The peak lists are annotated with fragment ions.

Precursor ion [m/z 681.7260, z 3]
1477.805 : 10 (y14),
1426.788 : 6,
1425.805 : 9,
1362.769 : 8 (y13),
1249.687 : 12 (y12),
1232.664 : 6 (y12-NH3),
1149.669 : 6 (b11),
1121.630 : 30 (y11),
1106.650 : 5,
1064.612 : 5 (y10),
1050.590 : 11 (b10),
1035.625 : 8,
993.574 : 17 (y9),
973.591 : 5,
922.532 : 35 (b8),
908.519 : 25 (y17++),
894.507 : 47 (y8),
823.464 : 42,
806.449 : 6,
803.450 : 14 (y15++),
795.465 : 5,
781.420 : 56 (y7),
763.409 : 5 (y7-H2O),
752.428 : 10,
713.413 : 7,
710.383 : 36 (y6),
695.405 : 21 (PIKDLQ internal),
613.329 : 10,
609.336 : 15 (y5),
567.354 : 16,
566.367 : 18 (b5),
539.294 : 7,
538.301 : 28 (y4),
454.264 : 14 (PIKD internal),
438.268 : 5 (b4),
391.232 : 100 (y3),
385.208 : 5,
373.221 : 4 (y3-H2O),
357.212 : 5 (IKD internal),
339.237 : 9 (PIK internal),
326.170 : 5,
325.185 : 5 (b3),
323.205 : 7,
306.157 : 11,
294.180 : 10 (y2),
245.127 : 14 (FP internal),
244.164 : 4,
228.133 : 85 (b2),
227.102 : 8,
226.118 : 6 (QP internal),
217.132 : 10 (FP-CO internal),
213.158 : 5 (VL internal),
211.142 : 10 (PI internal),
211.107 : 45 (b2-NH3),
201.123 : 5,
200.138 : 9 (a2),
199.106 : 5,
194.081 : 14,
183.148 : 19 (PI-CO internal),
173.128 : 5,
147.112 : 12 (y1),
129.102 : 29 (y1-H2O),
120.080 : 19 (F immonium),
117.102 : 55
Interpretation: VQPIKDLQGAVLATAFPFK, very high
PTMs: none
Calculated monoisotopic mass: 2042.1564 Da
Precursor mass error: -0.1 ppm
Intensity explained: 76%
Bonds covered: 17 of 18
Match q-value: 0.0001
Observed mass: 2042.156 Da
Residues the ladder does not order: V1-Q2

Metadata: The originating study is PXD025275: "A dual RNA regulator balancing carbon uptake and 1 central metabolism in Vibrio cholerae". Origin (species): Vibrio cholerae O1 biovar El Tor str. N16961. Conditions of this sample: material: cell lysate immunoprecipitate; genotype: wild type with SPA-tagged vcdP over-expression plasmid; treatment: anti-FLAG pull-down; medium: LB; time: mid-log phase. Proteins were subjected to digestion with trypsin. How were the spectra acquired? On Q Exactive Plus, using HCD.